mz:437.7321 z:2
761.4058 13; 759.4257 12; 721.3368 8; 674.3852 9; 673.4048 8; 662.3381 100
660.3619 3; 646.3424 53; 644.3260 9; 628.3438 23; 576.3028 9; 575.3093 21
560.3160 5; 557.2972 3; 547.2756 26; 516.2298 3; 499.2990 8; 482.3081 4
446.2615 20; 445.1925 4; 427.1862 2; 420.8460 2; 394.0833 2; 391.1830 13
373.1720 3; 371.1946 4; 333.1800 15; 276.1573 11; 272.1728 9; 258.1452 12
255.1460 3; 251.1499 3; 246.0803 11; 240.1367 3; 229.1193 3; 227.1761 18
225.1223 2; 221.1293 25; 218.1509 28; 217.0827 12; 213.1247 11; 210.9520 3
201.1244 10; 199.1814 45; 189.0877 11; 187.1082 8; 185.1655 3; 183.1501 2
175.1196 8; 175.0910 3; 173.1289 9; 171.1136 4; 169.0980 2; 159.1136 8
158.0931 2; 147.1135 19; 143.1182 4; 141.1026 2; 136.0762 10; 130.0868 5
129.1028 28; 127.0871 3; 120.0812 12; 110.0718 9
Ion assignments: 147.1135 (y1), 218.1509 (y2), 333.1800 (y3), 446.2615 (y4), 575.3093 (y5), 662.3381 (y6), 761.4058 (y7), 213.1247 (b2), 129.1028 (y1-H2O), 130.0868 (y1-NH3), 201.1244 (y2-NH3), 557.2972 (y5-H2O), 644.3260 (y6-H2O), 445.1925 (SELD internal)
ID: (ac)-AVSELDAK
ID confidence: 0.99
Also possible: -
Mass error: +6.0 ppm
Species: Homo sapiens
Stretches of unproven order: none

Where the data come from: Material from Homo sapiens was analysed. Proteolytic enzyme: trypsin. Precursor fragmentation: HCD.